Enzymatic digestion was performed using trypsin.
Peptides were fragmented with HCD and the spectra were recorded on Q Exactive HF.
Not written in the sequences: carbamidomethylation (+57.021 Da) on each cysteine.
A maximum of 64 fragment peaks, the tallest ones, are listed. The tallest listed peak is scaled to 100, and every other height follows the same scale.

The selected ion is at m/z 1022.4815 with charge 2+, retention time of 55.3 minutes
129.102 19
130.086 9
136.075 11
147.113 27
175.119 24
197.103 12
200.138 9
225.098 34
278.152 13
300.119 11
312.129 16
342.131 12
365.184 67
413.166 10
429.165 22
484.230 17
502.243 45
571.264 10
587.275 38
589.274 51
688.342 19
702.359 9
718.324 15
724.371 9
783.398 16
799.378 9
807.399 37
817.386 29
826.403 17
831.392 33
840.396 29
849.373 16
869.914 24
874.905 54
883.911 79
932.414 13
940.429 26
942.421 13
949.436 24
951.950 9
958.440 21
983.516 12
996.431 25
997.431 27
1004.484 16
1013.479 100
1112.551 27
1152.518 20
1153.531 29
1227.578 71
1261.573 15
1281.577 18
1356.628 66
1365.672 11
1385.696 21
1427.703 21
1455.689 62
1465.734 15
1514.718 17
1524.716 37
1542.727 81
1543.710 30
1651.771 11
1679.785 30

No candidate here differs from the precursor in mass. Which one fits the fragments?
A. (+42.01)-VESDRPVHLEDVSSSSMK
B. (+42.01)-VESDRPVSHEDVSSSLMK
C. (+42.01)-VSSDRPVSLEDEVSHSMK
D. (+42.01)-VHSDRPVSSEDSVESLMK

C fits best. Totals of matched b and y ions: 8 for A, 5 for B, 23 for C and 5 for D.

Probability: 0.99
Peak assignments: 129.102: y1-H2O, 130.086: y1-NH3, 147.113: y1, 197.103: int SH-CO, 225.098: int SH, 278.152: y2, 312.129: int SHS, 365.184: y3, 413.166: b4-H2O, 484.230: y4-H2O, 502.243: y4, 571.264: y5-H2O, 587.275: b5, 589.274: y5, 688.342: y6, 783.398: b7, 799.378: y7-H2O, 807.399: y14++, 817.386: y7, 831.392: b15-H2O++, 840.396: b15++, 874.905: b16-H2O++, 883.911: b16++, 932.414: y8, 940.429: b17-H2O++, 949.436: b17++, 951.950: y17++, 983.516: b9, 1013.479: precursor-H2O++, 1112.551: b10, 1227.578: b11, 1261.573: y11, 1356.628: b12, 1427.703: a13, 1455.689: b13, 1524.716: b14-H2O, 1542.727: b14, 1679.785: b15